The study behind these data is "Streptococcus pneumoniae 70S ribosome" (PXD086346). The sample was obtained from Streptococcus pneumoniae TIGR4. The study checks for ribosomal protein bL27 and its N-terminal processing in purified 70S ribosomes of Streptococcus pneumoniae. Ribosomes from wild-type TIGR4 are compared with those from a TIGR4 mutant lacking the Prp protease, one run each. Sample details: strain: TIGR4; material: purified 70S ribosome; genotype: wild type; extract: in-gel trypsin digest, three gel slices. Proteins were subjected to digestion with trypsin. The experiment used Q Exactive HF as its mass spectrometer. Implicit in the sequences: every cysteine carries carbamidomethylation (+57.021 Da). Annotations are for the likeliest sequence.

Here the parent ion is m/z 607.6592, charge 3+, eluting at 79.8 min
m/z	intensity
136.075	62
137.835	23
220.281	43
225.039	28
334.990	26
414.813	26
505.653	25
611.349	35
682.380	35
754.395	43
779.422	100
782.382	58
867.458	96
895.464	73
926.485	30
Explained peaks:
611.349 y5
682.380 y6 +A
779.422 y7 +P
926.485 y8 +F
782.382 b6
895.464 b7 +L
136.075 Y immonium
Best match: YRLEGYLFPATYSIK - 90%
PTMs: none | Monoisotopic mass: 1819.9509 Da | Error: +2.7 ppm | Cleavages seen: 5 of 14 | Protein's organism: Streptococcus pneumoniae | Neutral mass: 1819.956 Da | Order not shown by the fragments: Y1-Y6, T11-K15